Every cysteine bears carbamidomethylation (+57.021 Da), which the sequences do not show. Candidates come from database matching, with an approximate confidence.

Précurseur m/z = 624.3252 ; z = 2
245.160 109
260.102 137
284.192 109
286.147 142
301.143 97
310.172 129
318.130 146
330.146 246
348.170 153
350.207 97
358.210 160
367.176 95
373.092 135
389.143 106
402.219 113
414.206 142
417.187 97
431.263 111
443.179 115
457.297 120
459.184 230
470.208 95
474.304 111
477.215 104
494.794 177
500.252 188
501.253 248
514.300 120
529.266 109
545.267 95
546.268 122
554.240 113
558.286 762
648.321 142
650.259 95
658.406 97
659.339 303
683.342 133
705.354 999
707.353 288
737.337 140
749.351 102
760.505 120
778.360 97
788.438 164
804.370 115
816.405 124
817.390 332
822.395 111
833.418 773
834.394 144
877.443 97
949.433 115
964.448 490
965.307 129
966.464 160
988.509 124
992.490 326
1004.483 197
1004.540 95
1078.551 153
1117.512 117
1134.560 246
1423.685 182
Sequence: IGLMQFAENPK
Confidence: very high, 99%
PTMs: none
Calculated mass: 1246.6380 Da
Error: -1.7 ppm
Matched intensity: 33%
Bond coverage: 7 of 10
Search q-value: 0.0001
Order not fixed by the main ion series: G2-L3, A7-E8, P10-K11
Fragment matches:
245.160 109 ?
260.102 137 ?
284.192 109 b3
286.147 142 ?
301.143 97 ?
310.172 129 ?
318.130 146 ?
330.146 246 ?
348.170 153 ?
350.207 97 ?
358.210 160 y3
367.176 95 ?
373.092 135 ?
389.143 106 ?
402.219 113 ?
414.206 142 ?
417.187 97 ?
431.263 111 ?
443.179 115 ?
457.297 120 ?
459.184 230 ?
470.208 95 ?
474.304 111 ?
477.215 104 ?
494.794 177 ?
500.252 188 ?
501.253 248 ?
514.300 120 ?
529.266 109 ?
545.267 95 ?
546.268 122 ?
554.240 113 ?
558.286 762 y5
648.321 142 ?
650.259 95 ?
658.406 97 ?
659.339 303 ?
683.342 133 ?
705.354 999 y6
707.353 288 ?
737.337 140 ?
749.351 102 ?
760.505 120 ?
778.360 97 ?
788.438 164 ?
804.370 115 ?
816.405 124 ?
817.390 332 ?
822.395 111 ?
833.418 773 y7
834.394 144 ?
877.443 97 ?
949.433 115 ?
964.448 490 y8
965.307 129 ?
966.464 160 ?
988.509 124 ?
992.490 326 ?
1004.483 197 b9
1004.540 95 ?
1078.551 153 ?
1117.512 117 y10-NH3
1134.560 246 y10
1423.685 182 ?

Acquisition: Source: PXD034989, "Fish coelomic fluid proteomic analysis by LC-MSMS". Peptides were generated by digestion with trypsin. Instrument of acquisition: timsTOF Pro.